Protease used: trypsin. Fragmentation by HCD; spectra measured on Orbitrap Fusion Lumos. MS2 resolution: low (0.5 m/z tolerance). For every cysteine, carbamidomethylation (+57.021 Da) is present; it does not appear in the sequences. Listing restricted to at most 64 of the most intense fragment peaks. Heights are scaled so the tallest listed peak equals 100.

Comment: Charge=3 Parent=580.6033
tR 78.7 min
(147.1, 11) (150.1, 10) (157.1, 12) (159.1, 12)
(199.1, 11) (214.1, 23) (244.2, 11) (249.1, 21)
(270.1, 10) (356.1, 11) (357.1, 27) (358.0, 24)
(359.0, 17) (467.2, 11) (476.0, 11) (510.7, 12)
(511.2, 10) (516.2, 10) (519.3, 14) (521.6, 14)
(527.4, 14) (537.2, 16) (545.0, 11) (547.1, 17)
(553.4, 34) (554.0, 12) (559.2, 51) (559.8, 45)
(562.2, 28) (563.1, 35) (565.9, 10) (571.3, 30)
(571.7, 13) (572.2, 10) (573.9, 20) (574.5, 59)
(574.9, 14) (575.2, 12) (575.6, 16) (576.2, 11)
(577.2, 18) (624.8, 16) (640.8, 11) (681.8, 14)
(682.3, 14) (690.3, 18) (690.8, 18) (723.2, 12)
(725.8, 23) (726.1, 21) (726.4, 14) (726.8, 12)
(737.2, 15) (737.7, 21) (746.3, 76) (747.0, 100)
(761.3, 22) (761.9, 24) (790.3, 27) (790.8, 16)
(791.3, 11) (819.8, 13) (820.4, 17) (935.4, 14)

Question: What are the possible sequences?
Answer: {"TM(ox)ENVESLDKLECR": 0.99}

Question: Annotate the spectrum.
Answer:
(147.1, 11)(none) (150.1, 10)(none) (157.1, 12)(y1-H2O+) (159.1, 12)(none)
(199.1, 11)(none) (214.1, 23)(none) (244.2, 11)(none) (249.1, 21)(b2+)
(270.1, 10)(none) (356.1, 11)(none) (357.1, 27)(none) (358.0, 24)(none)
(359.0, 17)(none) (467.2, 11)(y7++) (476.0, 11)(none) (510.7, 12)(y8++)
(511.2, 10)(none) (516.2, 10)(none) (519.3, 14)(none) (521.6, 14)(none)
(527.4, 14)(none) (537.2, 16)(none) (545.0, 11)(none) (547.1, 17)(none)
(553.4, 34)(none) (554.0, 12)(none) (559.2, 51)(y4-H2O+) (559.8, 45)(none)
(562.2, 28)(none) (563.1, 35)(none) (565.9, 10)(none) (571.3, 30)(none)
(571.7, 13)(none) (572.2, 10)(none) (573.9, 20)(none) (574.5, 59)(none)
(574.9, 14)(none) (575.2, 12)(y9++) (575.6, 16)(none) (576.2, 11)(none)
(577.2, 18)(y4+) (624.8, 16)(y10++) (640.8, 11)(none) (681.8, 14)(y11++)
(682.3, 14)(none) (690.3, 18)(none) (690.8, 18)(none) (723.2, 12)(none)
(725.8, 23)(none) (726.1, 21)(none) (726.4, 14)(none) (726.8, 12)(none)
(737.2, 15)(none) (737.7, 21)(none) (746.3, 76)(y12++) (747.0, 100)(none)
(761.3, 22)(none) (761.9, 24)(none) (790.3, 27)(none) (790.8, 16)(none)
(791.3, 11)(none) (819.8, 13)(y13++) (820.4, 17)(y6+) (935.4, 14)(none)

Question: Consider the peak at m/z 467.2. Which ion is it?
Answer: At m/z 467.2 the ion is y7++, which denotes the last 7 residues (LDKLECR), charge 2+.